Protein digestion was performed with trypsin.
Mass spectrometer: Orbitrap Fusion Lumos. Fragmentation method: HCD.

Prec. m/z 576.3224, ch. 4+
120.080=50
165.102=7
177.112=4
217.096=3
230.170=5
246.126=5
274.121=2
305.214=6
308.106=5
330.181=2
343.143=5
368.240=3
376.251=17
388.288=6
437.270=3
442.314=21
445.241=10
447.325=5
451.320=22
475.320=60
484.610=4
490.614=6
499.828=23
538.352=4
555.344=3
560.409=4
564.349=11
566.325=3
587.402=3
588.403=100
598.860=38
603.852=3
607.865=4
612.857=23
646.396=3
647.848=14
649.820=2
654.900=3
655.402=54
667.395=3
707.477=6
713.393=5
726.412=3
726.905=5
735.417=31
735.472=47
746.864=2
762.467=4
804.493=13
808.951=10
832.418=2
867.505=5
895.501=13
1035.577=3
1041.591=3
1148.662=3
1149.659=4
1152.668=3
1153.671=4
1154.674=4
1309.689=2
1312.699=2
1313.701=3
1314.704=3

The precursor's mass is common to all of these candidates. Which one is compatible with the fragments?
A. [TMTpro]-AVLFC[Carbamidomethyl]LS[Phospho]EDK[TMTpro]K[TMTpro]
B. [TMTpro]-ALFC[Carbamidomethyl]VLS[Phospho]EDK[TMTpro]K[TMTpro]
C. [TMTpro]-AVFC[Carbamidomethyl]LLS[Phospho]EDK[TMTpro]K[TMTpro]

Candidate A.

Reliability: near certain
Peak identities:
- 588.403: b3
- 475.320: b2
- 655.402: y6-H3PO4^2
- 120.080: imm. F
- 735.472: b4
- 598.860: y5-H3PO4^2
- 735.417: y7-H3PO4^2
- 499.828: y3^2
- 451.320: y1
- 442.314: y2^2
- 376.251: b1
- 647.848: y5^2
- 895.501: b5
- 564.349: y4^2
- 808.951: y8-H3PO4^2
- 707.477: a4
- 305.214: intact tag
- 867.505: a5
- 246.126: int. C[Carbamidomethyl]L-CO
- 308.106: int. FC[Carbamidomethyl]
- 447.325: a2
- 560.409: a3
- 555.344: y4-H2O^2
- 274.121: int. C[Carbamidomethyl]L